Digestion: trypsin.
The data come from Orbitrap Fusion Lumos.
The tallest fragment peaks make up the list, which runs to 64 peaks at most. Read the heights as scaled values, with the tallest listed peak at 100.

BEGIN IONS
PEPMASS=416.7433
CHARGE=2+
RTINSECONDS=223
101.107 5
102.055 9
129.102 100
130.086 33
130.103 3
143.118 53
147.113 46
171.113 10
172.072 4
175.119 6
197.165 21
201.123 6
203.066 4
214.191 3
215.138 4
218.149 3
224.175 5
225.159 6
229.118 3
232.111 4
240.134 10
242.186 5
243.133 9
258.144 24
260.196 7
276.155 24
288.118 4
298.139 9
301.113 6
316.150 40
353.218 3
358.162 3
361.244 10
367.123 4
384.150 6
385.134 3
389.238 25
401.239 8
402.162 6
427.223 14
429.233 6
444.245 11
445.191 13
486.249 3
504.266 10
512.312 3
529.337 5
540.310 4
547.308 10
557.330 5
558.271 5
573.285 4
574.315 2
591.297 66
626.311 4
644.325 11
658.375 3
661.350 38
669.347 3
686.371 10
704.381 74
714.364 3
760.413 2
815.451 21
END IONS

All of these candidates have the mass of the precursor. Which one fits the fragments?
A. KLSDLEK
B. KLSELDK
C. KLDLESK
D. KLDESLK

Answer A: KLSDLEK. Match counts for b and y ions: 10 for A, 6 for B, 5 for C and 8 for D.

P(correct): 99%
Assignments: 147.113 y1; 276.155 y2; 389.238 y3; 504.266 y4; 591.297 y5; 704.381 y6; 242.186 b2; 444.245 b4; 557.330 b5; 686.371 b6; 129.102 y1-H2O; 130.086 y1-NH3; 258.144 y2-H2O; 573.285 y5-H2O; 224.175 b2-H2O; 225.159 b2-NH3; 427.223 b4-NH3; 669.347 b6-NH3; 101.107 a1; 214.191 a2; 529.337 a5; 658.375 a6; 201.123 internal LS; 203.066 internal SD; 215.138 internal LE-CO; 229.118 internal DL; 243.133 internal LE; 298.139 internal LSD-H2O; 316.150 internal LSD; 358.162 internal DLE; 429.233 internal LSDL; 445.191 internal SDLE; 102.055 E immonium